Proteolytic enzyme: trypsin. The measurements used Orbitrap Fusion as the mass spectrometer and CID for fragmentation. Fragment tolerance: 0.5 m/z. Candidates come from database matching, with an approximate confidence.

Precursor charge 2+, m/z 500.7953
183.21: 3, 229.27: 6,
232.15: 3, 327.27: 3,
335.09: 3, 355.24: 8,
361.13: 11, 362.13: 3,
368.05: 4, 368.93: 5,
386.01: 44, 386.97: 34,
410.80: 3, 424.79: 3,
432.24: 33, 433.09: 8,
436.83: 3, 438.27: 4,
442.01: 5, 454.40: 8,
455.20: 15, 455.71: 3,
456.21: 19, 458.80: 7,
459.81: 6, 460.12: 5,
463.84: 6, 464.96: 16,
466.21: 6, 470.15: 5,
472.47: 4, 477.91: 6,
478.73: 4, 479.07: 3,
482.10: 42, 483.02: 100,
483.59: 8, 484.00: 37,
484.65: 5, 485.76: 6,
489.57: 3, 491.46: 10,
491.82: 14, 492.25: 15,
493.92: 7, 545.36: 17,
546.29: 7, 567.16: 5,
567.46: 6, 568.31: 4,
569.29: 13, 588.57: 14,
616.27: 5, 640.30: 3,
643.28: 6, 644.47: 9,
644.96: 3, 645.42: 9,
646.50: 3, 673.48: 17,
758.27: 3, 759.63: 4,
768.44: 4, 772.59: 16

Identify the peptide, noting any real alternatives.
IDVGAIASVR
P(correct): 0.99

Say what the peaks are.
432.24 y(4), 456.21 b(5), 673.48 y(7), 545.36 y(5), 772.59 y(8), 491.82 precursor-18(2+), 569.29 b(6), 361.13 y(3), 433.09 y(4) isotope, 546.29 y(5) isotope, 616.27 y(6), 438.27 b(5)-18, 640.30 b(7), 362.13 y(3) isotope

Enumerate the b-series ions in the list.
b5, b6 and b7.